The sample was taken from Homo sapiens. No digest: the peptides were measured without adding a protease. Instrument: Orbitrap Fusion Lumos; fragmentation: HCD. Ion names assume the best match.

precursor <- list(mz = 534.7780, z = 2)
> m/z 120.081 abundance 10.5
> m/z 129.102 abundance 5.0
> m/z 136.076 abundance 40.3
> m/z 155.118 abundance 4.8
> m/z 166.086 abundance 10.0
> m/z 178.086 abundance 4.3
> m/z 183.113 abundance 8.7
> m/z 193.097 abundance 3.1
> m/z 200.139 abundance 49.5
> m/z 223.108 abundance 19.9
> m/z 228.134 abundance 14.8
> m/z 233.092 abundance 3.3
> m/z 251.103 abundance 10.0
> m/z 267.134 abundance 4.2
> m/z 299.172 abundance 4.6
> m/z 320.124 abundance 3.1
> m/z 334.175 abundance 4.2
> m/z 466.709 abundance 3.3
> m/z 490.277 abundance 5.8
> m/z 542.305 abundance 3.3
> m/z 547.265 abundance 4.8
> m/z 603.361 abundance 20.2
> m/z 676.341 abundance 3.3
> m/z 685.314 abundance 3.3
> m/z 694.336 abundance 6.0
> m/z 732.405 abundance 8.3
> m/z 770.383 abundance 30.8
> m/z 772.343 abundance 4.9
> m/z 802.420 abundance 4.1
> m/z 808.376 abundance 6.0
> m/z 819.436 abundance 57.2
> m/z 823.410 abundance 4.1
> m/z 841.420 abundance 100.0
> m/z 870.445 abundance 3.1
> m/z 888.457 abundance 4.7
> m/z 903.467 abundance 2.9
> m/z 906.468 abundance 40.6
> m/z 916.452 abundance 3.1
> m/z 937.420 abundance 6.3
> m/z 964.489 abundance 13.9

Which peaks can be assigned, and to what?
ion	m/z
y7	841.420
a2	200.139
imm Y	136.076
y6	770.383
b2	228.134
imm F	120.081
y1	166.086
b3	299.172
y2	267.134
y7-H2O	823.410
b7	802.420
b5	542.305
b8	903.467

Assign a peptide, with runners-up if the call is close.
NLASRPYTF
Certainty: confident

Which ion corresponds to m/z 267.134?
Ion y2 is the peak at m/z 267.134: the last 2 residues (TF), charge 1+.

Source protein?
Ceruloplasmin (CP, P00450), residues 111 to 119.

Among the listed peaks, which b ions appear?
b2, b3, b5, b7 and b8.